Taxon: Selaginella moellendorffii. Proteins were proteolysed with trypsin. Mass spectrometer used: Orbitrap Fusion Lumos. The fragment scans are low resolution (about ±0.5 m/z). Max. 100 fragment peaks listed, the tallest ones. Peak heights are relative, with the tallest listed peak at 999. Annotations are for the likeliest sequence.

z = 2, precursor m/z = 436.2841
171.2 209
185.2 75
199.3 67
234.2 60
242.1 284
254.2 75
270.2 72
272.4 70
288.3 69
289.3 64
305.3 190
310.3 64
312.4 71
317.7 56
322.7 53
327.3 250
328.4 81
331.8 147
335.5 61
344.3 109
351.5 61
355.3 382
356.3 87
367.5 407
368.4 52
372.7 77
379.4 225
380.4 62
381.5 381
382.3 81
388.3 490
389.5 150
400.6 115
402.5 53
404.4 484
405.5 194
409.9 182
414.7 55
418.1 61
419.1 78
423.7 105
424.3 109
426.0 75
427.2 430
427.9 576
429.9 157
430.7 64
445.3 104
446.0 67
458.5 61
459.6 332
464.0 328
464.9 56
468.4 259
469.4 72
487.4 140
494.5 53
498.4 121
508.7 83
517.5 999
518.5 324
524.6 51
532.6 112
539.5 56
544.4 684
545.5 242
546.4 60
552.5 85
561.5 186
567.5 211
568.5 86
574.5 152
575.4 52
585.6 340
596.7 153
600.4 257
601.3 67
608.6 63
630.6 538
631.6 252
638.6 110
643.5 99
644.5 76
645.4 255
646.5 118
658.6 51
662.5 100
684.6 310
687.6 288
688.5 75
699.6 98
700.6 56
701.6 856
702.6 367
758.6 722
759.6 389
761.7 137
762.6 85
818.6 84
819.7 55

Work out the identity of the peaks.
mz,ion
234.2,y2
305.3,y3
404.4,y4
517.5,y5
630.6,y6
701.6,y7
758.6,y8
171.2,b2
242.1,b3
355.3,b4
468.4,b5
567.5,b6
638.6,b7
288.3,y3-NH3
539.5,a6
427.2,prec-H2O++
356.3,b4 iso1
469.4,b5 iso1
518.5,y5 iso1
568.5,b6 iso1
631.6,y6 iso1
702.6,y7 iso1
759.6,y8 iso1

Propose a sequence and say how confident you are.
LGALIVASK
Estimated probability: 99%
Close rivals: n/a